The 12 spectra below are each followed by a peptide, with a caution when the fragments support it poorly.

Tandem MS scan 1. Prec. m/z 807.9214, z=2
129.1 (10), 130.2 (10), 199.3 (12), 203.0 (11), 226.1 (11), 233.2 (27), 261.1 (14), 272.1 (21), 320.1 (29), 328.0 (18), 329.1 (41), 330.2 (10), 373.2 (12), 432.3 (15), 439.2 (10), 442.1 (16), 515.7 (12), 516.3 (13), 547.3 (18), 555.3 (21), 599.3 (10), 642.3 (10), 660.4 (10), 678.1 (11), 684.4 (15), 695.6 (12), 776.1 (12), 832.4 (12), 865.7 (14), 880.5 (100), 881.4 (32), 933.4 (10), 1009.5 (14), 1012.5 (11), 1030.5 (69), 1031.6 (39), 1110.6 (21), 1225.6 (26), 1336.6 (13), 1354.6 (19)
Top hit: LFEDTEPVELLPGR
Certainty: 0.99
Explained intensity: 48% | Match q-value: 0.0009 | Species: Trichodesmium erythraeum | Stretches of unproven order: L1-F2, P12-R14
Explained peaks:
129.1 10 ?
130.2 10 ?
199.3 12 ?
203.0 11 ?
226.1 11 ?
233.2 27 a2
261.1 14 b2
272.1 21 ?
320.1 29 ?
328.0 18 ?
329.1 41 y3
330.2 10 ?
373.2 12 ?
432.3 15 ?
439.2 10 ?
442.1 16 y4
515.7 12 ?
516.3 13 ?
547.3 18 ?
555.3 21 y5
599.3 10 ?
642.3 10 ?
660.4 10 ?
678.1 11 y12++
684.4 15 y6
695.6 12 ?
776.1 12 ?
832.4 12 b7
865.7 14 ?
880.5 100 y8
881.4 32 y8 isotope
933.4 10 ?
1009.5 14 y9
1012.5 11 ?
1030.5 69 ?
1031.6 39 ?
1110.6 21 y10
1225.6 26 y11
1336.6 13 y12-H2O
1354.6 19 y12

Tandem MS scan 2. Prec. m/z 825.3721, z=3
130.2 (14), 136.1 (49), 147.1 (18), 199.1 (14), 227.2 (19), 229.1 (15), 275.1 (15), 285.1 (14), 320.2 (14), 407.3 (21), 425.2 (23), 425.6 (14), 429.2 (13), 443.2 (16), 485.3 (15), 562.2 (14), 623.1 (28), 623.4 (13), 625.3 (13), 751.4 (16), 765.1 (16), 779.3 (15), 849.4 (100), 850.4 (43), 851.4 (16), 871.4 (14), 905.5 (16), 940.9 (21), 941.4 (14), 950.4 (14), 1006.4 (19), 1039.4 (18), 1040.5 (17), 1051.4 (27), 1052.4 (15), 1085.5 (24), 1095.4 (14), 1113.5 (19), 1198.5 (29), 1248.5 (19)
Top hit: TSNC[Carbamidomethyl]IILDSSYFSDPESEFLK and a sodium ion in place of a proton (+21.982 Da), position not fixed by the fragments
Certainty: 0.90
Species: Trichodesmium erythraeum
Explained peaks:
130.2 14 ?
136.1 49 immonium Y
147.1 18 y1
199.1 14 ?
227.2 19 ?
229.1 15 ?
275.1 15 a3
285.1 14 b3-H2O
320.2 14 ?
407.3 21 y3
425.2 23 y7++
425.6 14 ?
429.2 13 ?
443.2 16 ?
485.3 15 ?
562.2 14 ?
623.1 28 ?
623.4 13 y5
625.3 13 ?
751.4 16 ?
765.1 16 ?
779.3 15 ?
849.4 100 y7
850.4 43 y7 isotope
851.4 16 ?
871.4 14 ?
905.5 16 ?
940.9 21 y16-H2O++
941.4 14 ?
950.4 14 y16++
1006.4 19 y17++
1039.4 18 ?
1040.5 17 ?
1051.4 27 y9
1052.4 15 y9 isotope
1085.5 24 ?
1095.4 14 ?
1113.5 19 b10
1198.5 29 y10
1248.5 19 ?

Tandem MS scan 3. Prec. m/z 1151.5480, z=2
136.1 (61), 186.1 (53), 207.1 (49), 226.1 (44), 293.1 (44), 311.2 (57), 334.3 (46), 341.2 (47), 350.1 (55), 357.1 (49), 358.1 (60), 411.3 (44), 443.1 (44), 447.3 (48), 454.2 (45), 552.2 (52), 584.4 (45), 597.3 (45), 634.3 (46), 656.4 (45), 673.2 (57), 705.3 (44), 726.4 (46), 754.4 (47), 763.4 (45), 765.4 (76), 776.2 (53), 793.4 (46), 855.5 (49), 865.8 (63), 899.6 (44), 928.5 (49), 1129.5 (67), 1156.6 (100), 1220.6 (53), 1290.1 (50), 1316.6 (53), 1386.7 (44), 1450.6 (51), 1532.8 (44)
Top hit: ANGLDYAFTQGEDTVLAAM[Oxidation]AAR isolated at M+1
Certainty: 0.45
Explained peaks:
136.1 61 immonium Y
186.1 53 b2
207.1 49 ?
226.1 44 b3-NH3
293.1 44 ?
311.2 57 ?
334.3 46 ?
341.2 47 ?
350.1 55 ?
357.1 49 ?
358.1 60 ?
411.3 44 ?
443.1 44 ?
447.3 48 ?
454.2 45 b5-NH3
552.2 52 ?
584.4 45 ?
597.3 45 ?
634.3 46 b6
656.4 45 ?
673.2 57 ?
705.3 44 b7
726.4 46 ?
754.4 47 ?
763.4 45 ?
765.4 76 ?
776.2 53 ?
793.4 46 ?
855.5 49 ?
865.8 63 ?
899.6 44 ?
928.5 49 ?
1129.5 67 ?
1156.6 100 ?
1220.6 53 y12
1290.1 50 ?
1316.6 53 ?
1386.7 44 ?
1450.6 51 ?
1532.8 44 ?

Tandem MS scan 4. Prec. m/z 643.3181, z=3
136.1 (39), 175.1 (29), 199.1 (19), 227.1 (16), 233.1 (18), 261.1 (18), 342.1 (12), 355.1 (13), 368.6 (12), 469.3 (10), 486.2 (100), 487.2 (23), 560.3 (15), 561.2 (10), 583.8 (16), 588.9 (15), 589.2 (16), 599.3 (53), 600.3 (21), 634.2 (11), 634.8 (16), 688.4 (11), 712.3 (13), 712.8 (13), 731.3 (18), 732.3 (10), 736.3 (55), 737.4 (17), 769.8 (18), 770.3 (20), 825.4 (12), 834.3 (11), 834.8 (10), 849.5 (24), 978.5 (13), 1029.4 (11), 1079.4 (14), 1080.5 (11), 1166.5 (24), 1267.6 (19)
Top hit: YPEN[Deamidated]GVTSTELHLPVDR
Certainty: 0.80
Explained peaks:
136.1 39 immonium Y
175.1 29 y1
199.1 19 ?
227.1 16 ?
233.1 18 a2
261.1 18 b2
342.1 12 ?
355.1 13 ?
368.6 12 y6++
469.3 10 y4-NH3 or y13-H2O+++
486.2 100 y4
487.2 23 y4 isotope
560.3 15 ?
561.2 10 ?
583.8 16 y10++
588.9 15 ?
589.2 16 y16+++
599.3 53 y5
600.3 21 y5 isotope
634.2 11 ?
634.8 16 y11++
688.4 11 ?
712.3 13 y13++
712.8 13 ?
731.3 18 ?
732.3 10 ?
736.3 55 y6
737.4 17 y6 isotope
769.8 18 y14++
770.3 20 ?
825.4 12 y15-H2O++
834.3 11 y15++
834.8 10 ?
849.5 24 y7
978.5 13 y8
1029.4 11 ?
1079.4 14 b10
1080.5 11 b10 isotope
1166.5 24 y10
1267.6 19 y11

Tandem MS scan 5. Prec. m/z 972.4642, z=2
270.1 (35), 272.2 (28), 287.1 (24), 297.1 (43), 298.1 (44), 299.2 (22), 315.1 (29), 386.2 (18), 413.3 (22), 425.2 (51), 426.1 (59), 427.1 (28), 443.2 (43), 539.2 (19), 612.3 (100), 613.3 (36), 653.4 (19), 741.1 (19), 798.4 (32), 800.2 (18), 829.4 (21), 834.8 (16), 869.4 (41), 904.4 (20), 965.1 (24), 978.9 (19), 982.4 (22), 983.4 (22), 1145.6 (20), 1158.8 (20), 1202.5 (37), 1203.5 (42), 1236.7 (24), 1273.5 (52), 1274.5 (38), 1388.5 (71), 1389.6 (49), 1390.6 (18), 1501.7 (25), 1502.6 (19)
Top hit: QWQIN[Deamidated]AGYLAGEPENPR
Certainty: 0.98
Explained intensity: 74% | Species: Trichodesmium erythraeum | Stretches of unproven order: Q1-W2, P13-E14, P16-R17
Explained peaks:
270.1 35 ?
272.2 28 y2
287.1 24 a2
297.1 43 b2-H2O
298.1 44 b2-NH3
299.2 22 ?
315.1 29 b2
386.2 18 y3
413.3 22 ?
425.2 51 b3-H2O
426.1 59 b3-NH3
427.1 28 ?
443.2 43 b3
539.2 19 b4-NH3
612.3 100 y5
613.3 36 y5 isotope
653.4 19 b5-H2O
741.1 19 ?
798.4 32 y7
800.2 18 ?
829.4 21 ?
834.8 16 ?
869.4 41 y8
904.4 20 ?
965.1 24 ?
978.9 19 ?
982.4 22 y9
983.4 22 ?
1145.6 20 y10
1158.8 20 ?
1202.5 37 y11
1203.5 42 b11
1236.7 24 ?
1273.5 52 y12
1274.5 38 y12 isotope
1388.5 71 y13
1389.6 49 y13 isotope
1390.6 18 ?
1501.7 25 y14
1502.6 19 y14 isotope

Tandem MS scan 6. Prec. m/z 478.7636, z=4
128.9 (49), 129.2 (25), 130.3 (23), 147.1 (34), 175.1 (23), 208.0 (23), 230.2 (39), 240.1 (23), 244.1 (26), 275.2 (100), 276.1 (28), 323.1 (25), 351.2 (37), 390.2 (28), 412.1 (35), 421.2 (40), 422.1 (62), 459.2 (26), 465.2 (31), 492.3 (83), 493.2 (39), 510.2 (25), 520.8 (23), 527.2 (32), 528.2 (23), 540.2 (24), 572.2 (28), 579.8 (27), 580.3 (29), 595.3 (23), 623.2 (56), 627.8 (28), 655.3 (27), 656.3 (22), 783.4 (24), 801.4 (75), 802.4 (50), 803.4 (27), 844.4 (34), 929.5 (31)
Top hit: QPAAAAMLTQKPSNIN[Deamidated]KK
Certainty: 0.90
Competing matches: QPAAAAMLTQKPSN[Deamidated]INKK, 0.05
Explained intensity: 52% | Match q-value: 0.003 | Species: Trichodesmium erythraeum | Stretches of unproven order: Q1-P2, M7-L8, T9-Q10, P12-I15
Explained peaks (best match):
128.9 49 ?
129.2 25 ?
130.3 23 ?
147.1 34 y1
175.1 23 ?
208.0 23 b2-H2O
230.2 39 ?
240.1 23 ?
244.1 26 ?
275.2 100 y2
276.1 28 ?
323.1 25 ?
351.2 37 b4-NH3
390.2 28 y3
412.1 35 ?
421.2 40 b5-H2O
422.1 62 b5-NH3
459.2 26 ?
465.2 31 y8++
492.3 83 ?
493.2 39 ?
510.2 25 b6
520.8 23 y9-NH3++ or y9-H2O++
527.2 32 ?
528.2 23 ?
540.2 24 ?
572.2 28 ?
579.8 27 ?
580.3 29 y10++
595.3 23 ?
623.2 56 b7-H2O
627.8 28 y11-NH3++ or y11-H2O++
655.3 27 ?
656.3 22 ?
783.4 24 y7-H2O
801.4 75 y7
802.4 50 y7 isotope
803.4 27 ?
844.4 34 y16++
929.5 31 y8

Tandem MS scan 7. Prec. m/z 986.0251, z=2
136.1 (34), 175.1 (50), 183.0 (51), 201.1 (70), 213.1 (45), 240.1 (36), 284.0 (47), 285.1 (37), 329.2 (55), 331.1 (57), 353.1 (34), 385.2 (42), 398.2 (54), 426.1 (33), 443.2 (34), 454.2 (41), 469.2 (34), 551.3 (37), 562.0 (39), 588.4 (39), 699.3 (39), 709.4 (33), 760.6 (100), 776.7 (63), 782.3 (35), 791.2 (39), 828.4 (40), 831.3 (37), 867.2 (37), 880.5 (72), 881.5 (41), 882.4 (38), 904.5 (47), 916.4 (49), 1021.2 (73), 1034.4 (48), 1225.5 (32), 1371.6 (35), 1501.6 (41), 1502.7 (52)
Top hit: LGVSLFEDTEPVELLPGR
Certainty: 0.80
Explained peaks:
136.1 34 ?
175.1 50 y1
183.0 51 ?
201.1 70 ?
213.1 45 ?
240.1 36 ?
284.0 47 ?
285.1 37 ?
329.2 55 y3
331.1 57 ?
353.1 34 ?
385.2 42 ?
398.2 54 ?
426.1 33 ?
443.2 34 ?
454.2 41 ?
469.2 34 ?
551.3 37 ?
562.0 39 ?
588.4 39 ?
699.3 39 ?
709.4 33 ?
760.6 100 ?
776.7 63 ?
782.3 35 ?
791.2 39 ?
828.4 40 ?
831.3 37 ?
867.2 37 ?
880.5 72 y8
881.5 41 y8 isotope
882.4 38 ?
904.5 47 ?
916.4 49 ?
1021.2 73 ?
1034.4 48 ?
1225.5 32 y11
1371.6 35 ?
1501.6 41 y13
1502.7 52 ?

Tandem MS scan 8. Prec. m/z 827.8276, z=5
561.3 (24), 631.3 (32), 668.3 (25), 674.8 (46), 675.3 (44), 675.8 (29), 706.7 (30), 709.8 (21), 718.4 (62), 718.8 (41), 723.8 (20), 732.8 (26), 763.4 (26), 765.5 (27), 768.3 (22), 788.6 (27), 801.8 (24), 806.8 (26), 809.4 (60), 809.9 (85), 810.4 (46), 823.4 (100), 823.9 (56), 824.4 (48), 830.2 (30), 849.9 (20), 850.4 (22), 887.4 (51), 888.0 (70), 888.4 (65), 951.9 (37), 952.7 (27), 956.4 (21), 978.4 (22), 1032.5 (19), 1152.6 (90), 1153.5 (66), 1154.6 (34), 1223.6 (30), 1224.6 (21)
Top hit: RVAEIIIQRPGDSPIQQC[Carbamidomethyl]VSTSPSYQAPVSTHAGINTR isolated at M+1
Certainty: 0.40
Competing matches: RVAEIIIQRPGDSPIQ[Deamidated]QC[Carbamidomethyl]VSTSPSYQAPVSTHAGINTR, 0.15; RVAEIIIQ[Deamidated]RPGDSPIQQC[Carbamidomethyl]VSTSPSYQAPVSTHAGINTR, 0.10; RVAEIIIQRPGDSPIQQ[Deamidated]C[Carbamidomethyl]VSTSPSYQAPVSTHAGINTR, 0.10
Explained peaks (best match):
561.3 24 ?
631.3 32 y6
668.3 25 ?
674.8 46 b12++
675.3 44 ?
675.8 29 ?
706.7 30 ?
709.8 21 ?
718.4 62 b13++
718.8 41 ?
723.8 20 ?
732.8 26 ?
763.4 26 ?
765.5 27 ?
768.3 22 y7
788.6 27 ?
801.8 24 ?
806.8 26 ?
809.4 60 ?
809.9 85 ?
810.4 46 ?
823.4 100 b15++
823.9 56 ?
824.4 48 ?
830.2 30 ?
849.9 20 y16++
850.4 22 ?
887.4 51 b16++
888.0 70 ?
888.4 65 ?
951.9 37 ?
952.7 27 ?
956.4 21 y9
978.4 22 y19-H2O++
1032.5 19 ?
1152.6 90 y11
1153.5 66 y11 isotope
1154.6 34 ?
1223.6 30 y12
1224.6 21 y12 isotope

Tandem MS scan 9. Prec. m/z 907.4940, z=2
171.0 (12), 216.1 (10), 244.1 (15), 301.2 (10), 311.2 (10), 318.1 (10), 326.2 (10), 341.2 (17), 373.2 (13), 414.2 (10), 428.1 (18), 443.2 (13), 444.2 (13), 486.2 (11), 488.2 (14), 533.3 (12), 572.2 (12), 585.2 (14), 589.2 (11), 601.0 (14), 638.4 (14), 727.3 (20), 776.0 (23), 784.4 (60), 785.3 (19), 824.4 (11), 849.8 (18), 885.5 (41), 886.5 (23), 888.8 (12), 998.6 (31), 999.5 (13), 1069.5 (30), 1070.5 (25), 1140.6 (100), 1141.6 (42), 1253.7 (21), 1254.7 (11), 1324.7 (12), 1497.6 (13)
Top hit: GIFN[Deamidated]GAIAALTGPQEVVR
Certainty: 0.90
Explained intensity: 60% | Species: Trichodesmium erythraeum | Stretches of unproven order: G1-I2, N4-G5, G12-E15, V16-R18
Explained peaks:
171.0 12 b2
216.1 10 ?
244.1 15 ?
301.2 10 ?
311.2 10 ?
318.1 10 b3
326.2 10 ?
341.2 17 ?
373.2 13 y3
414.2 10 ?
428.1 18 ?
443.2 13 ?
444.2 13 ?
486.2 11 ?
488.2 14 ?
533.3 12 a6
572.2 12 ?
585.2 14 ?
589.2 11 ?
601.0 14 ?
638.4 14 ?
727.3 20 y6 or b8-H2O
776.0 23 ?
784.4 60 y7
785.3 19 y7 isotope
824.4 11 ?
849.8 18 ?
885.5 41 y8
886.5 23 y8 isotope
888.8 12 ?
998.6 31 y9
999.5 13 y9 isotope
1069.5 30 y10
1070.5 25 ?
1140.6 100 y11
1141.6 42 y11 isotope
1253.7 21 y12
1254.7 11 y12 isotope
1324.7 12 y13
1497.6 13 ?

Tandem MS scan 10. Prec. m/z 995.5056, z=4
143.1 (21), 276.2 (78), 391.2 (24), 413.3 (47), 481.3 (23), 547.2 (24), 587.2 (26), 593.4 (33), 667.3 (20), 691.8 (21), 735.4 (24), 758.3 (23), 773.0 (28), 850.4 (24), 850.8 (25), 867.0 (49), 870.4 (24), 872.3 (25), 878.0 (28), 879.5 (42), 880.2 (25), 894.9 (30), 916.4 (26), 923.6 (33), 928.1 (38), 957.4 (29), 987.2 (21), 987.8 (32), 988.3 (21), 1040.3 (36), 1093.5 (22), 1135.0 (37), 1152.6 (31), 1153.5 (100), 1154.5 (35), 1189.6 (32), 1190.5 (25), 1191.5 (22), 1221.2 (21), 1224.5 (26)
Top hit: VAEIIIQRPGDSPIQQC[Carbamidomethyl]VSTSPSYQAPVSTHAGIN[Deamidated]TR
Certainty: 0.90
Explained intensity: 44% | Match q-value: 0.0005 | Species: Trichodesmium erythraeum | Stretches of unproven order: V1-I4, I5-R8, G10-V18, S19-S21, P22-S23, Y24-Q25, P27-V28, T30-I34, T36-R37
Explained peaks:
143.1 21 a2
276.2 78 y2
391.2 24 y3
413.3 47 b4
481.3 23 ?
547.2 24 ?
587.2 26 ?
593.4 33 ?
667.3 20 ?
691.8 21 ?
735.4 24 ?
758.3 23 y14++
773.0 28 ?
850.4 24 y16++
850.8 25 ?
867.0 49 ?
870.4 24 y8
872.3 25 ?
878.0 28 ?
879.5 42 ?
880.2 25 ?
894.9 30 ?
916.4 26 ?
923.6 33 b8
928.1 38 ?
957.4 29 y9
987.2 21 y28+++
987.8 32 y19++
988.3 21 ?
1040.3 36 ?
1093.5 22 ?
1135.0 37 ?
1152.6 31 ?
1153.5 100 y11
1154.5 35 y11 isotope
1189.6 32 b22++ or y33+++
1190.5 25 ?
1191.5 22 ?
1221.2 21 ?
1224.5 26 y12

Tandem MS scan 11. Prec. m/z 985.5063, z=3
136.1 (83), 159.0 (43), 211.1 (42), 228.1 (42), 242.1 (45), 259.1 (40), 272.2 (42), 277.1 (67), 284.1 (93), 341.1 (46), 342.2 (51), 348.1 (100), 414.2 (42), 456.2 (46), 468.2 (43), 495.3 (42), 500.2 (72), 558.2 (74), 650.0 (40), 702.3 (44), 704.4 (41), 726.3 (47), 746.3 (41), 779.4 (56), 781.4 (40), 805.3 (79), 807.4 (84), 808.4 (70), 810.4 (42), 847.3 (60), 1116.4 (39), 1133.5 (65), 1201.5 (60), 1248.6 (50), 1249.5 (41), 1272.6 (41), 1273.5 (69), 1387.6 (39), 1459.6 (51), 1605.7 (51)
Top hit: VAIAGAGLAGMATAVELADAGHQVEIFESR
Certainty: 0.60
Explained peaks:
136.1 83 ?
159.0 43 ?
211.1 42 ?
228.1 42 ?
242.1 45 ?
259.1 40 ?
272.2 42 ?
277.1 67 ?
284.1 93 b3
341.1 46 ?
342.2 51 ?
348.1 100 ?
414.2 42 ?
456.2 46 ?
468.2 43 ?
495.3 42 ?
500.2 72 ?
558.2 74 ?
650.0 40 ?
702.3 44 ?
704.4 41 ?
726.3 47 ?
746.3 41 ?
779.4 56 ?
781.4 40 b10
805.3 79 ?
807.4 84 ?
808.4 70 ?
810.4 42 ?
847.3 60 ?
1116.4 39 y21++
1133.5 65 ?
1201.5 60 y10
1248.6 50 ?
1249.5 41 ?
1272.6 41 y11
1273.5 69 ?
1387.6 39 y12
1459.6 51 ?
1605.7 51 ?

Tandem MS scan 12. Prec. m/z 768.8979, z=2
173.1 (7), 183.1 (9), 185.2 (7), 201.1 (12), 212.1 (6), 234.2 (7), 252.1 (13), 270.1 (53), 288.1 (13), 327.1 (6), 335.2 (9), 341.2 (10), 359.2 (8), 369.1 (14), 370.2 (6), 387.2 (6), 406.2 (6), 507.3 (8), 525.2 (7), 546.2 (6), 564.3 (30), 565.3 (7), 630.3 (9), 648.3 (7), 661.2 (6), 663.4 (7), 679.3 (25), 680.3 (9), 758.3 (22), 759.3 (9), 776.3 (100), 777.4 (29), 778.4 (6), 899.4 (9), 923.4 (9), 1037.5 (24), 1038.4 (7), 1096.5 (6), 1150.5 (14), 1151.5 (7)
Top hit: VSTVINFPN[Deamidated]GTATSK
Certainty: 0.98
Explained intensity: 76% | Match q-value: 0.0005 | Species: Trichodesmium erythraeum | Stretches of unproven order: V1-T3, S14-K15
Explained peaks:
173.1 7 ?
183.1 9 ?
185.2 7 ?
201.1 12 ?
212.1 6 ?
234.2 7 y2
252.1 13 ?
270.1 53 b3-H2O
288.1 13 b3
327.1 6 ?
335.2 9 y3
341.2 10 ?
359.2 8 a4
369.1 14 b4-H2O
370.2 6 ?
387.2 6 b4
406.2 6 y4
507.3 8 y5
525.2 7 ?
546.2 6 y6-H2O
564.3 30 y6
565.3 7 y6 isotope
630.3 9 ?
648.3 7 ?
661.2 6 y7-H2O
663.4 7 ?
679.3 25 y7
680.3 9 y7 isotope
758.3 22 y8-H2O
759.3 9 ?
776.3 100 y8
777.4 29 y8 isotope
778.4 6 ?
899.4 9 ?
923.4 9 y9
1037.5 24 y10
1038.4 7 y10 isotope
1096.5 6 ?
1150.5 14 y11
1151.5 7 y11 isotope

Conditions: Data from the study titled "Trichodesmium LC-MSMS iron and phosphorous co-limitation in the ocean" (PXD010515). The sample was sourced from Trichodesmium erythraeum IMS101. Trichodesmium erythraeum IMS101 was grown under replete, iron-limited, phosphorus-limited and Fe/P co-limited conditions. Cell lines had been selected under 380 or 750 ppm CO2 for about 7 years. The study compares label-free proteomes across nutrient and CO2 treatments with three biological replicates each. Sample details: strain: IMS101. Proteins were digested with trypsin. The instrument was Orbitrap Fusion. The fragment scans are low resolution (about ±0.5 m/z).